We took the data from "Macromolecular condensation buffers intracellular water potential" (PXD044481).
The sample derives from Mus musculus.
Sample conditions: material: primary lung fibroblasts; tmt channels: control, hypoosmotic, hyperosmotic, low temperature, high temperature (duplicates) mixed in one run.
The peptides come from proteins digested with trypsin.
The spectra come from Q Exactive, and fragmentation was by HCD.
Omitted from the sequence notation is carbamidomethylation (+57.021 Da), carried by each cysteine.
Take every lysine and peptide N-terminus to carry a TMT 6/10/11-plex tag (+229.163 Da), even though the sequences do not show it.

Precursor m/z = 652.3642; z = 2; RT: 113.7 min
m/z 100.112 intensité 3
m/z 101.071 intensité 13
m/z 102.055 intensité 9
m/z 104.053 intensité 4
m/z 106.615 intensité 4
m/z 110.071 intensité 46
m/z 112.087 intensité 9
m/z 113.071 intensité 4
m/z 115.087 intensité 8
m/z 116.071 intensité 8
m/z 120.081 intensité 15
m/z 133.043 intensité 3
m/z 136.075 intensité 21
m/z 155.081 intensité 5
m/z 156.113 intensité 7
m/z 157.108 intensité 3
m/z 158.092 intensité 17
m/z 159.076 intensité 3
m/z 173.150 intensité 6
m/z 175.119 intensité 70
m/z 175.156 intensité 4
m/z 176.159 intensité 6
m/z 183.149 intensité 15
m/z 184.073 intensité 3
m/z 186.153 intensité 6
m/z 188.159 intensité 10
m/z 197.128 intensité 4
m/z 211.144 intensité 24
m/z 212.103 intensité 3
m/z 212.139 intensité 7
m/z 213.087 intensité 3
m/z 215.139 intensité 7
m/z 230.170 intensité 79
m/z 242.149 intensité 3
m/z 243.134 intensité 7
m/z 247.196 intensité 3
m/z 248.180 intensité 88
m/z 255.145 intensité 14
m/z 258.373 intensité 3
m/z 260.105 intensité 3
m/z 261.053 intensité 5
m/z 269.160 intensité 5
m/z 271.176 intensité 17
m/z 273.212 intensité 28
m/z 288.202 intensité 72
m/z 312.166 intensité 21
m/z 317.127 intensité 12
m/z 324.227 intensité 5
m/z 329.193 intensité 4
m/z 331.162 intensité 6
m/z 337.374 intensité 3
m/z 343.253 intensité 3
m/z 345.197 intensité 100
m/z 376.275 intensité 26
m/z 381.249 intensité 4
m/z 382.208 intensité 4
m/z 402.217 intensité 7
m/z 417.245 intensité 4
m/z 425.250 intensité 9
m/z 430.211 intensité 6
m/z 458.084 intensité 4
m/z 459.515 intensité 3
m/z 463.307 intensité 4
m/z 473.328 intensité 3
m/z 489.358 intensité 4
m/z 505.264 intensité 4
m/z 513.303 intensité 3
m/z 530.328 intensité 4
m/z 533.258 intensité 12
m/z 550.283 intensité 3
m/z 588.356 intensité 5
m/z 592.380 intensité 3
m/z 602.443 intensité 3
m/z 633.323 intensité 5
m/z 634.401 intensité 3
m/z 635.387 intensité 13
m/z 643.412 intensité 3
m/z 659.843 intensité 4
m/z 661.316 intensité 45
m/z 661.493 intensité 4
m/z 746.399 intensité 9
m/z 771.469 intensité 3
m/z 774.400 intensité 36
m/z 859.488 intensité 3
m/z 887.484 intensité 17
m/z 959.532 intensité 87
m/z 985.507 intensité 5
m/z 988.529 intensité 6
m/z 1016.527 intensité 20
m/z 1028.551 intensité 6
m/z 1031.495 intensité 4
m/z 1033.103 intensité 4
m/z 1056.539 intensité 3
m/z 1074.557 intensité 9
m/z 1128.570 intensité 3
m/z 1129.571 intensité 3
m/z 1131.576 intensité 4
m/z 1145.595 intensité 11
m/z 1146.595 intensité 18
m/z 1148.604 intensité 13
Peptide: N(deam)GMQILEIR
Conf.: 0.99
Formula: C53[13C]4H99N14[15N]O17S
Calculated mass: 1302.7169 Da
Share of listed intensity explained: 54%
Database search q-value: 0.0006
Source protein: Myosin light chain kinase, smooth muscle (Mylk, Q6PDN3)
Location: 208-216
Taxon: Mus musculus
Precursor neutral mass: 1302.714 Da
Marked peaks: y1 at 175.119; y2 at 288.202; y3 at 417.245; y4 at 530.328; y5 at 643.412; y6 at 771.469; y8 at 959.532; b1 at 345.197; b2 at 402.217; b3 at 533.258; b4 at 661.316; b5 at 774.400; b6 at 887.484; b7 at 1016.527; y1-H2O at 157.108; y1-NH3 at 158.092; y2-NH3 at 271.176; y4-NH3 at 513.303; a3 at 505.264; a4 at 633.323; a6 at 859.488; a7 at 988.529; internal LE-CO at 215.139; internal QI at 242.149; internal LE at 243.134; internal MQ at 260.105; internal GMQ at 317.127; internal GMQI at 430.211; Q immonium at 101.071; E immonium at 102.055; M immonium at 104.053; R-NH3 immonium at 112.087; whole tag at 230.170